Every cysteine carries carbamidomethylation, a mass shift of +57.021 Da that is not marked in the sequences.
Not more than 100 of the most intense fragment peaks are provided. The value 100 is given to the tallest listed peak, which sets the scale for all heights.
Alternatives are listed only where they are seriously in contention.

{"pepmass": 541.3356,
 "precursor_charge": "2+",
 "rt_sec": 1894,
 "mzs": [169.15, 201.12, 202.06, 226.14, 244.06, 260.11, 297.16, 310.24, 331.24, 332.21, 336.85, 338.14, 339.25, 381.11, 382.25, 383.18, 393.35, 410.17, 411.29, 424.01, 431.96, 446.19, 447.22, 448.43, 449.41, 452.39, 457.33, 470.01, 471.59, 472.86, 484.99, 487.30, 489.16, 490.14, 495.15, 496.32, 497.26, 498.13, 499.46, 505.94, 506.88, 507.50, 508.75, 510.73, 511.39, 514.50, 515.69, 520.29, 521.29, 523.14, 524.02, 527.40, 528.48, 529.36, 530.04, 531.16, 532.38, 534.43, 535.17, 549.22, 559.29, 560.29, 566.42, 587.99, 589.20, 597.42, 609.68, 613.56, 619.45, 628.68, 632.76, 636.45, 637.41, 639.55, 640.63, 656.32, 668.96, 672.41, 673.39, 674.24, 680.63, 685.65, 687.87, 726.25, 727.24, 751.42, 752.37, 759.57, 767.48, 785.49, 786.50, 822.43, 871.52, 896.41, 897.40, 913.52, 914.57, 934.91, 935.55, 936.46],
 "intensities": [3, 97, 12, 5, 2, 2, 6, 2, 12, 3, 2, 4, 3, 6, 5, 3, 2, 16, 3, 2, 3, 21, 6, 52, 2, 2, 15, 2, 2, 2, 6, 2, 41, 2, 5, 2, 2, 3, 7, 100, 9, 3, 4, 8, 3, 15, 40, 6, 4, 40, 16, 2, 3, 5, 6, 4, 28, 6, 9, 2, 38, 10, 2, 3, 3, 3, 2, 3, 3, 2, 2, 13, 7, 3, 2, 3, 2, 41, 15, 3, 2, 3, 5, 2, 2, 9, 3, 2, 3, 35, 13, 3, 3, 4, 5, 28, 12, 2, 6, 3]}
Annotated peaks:
- 169.15: b2
- 260.11: y2
- 297.16: b3
- 331.24: y3
- 410.17: b4
- 411.29: b4 isotope
- 446.19: y4
- 447.22: y4 isotope
- 448.43: y8-H2O 2+
- 457.33: y8 2+
- 505.94: y9 2+
- 523.14: b5
- 524.02: b5 isotope
- 532.38: precursor-H2O 2+
- 559.29: y5
- 560.29: y5 isotope
- 636.45: b6
- 637.41: b6 isotope
- 672.41: y6
- 673.39: y6 isotope
- 751.42: b7
- 752.37: b7 isotope
- 767.48: y7-H2O
- 785.49: y7
- 786.50: y7 isotope
- 822.43: b8
- 913.52: y8
- 914.57: y8 isotope
- 935.55: b9
- 936.46: b9 isotope
Candidates:
1. APQLILDAIK (prob. 99%)
Molecular formula: C50H88N12O14
Share of listed intensity explained: 57%
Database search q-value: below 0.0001
Measured neutral mass: 1080.657 Da

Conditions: organism=Eubacterium limosum. Digest: trypsin. The instrument used was Orbitrap Fusion. Fragment masses are of low resolution, good to about 0.5 m/z.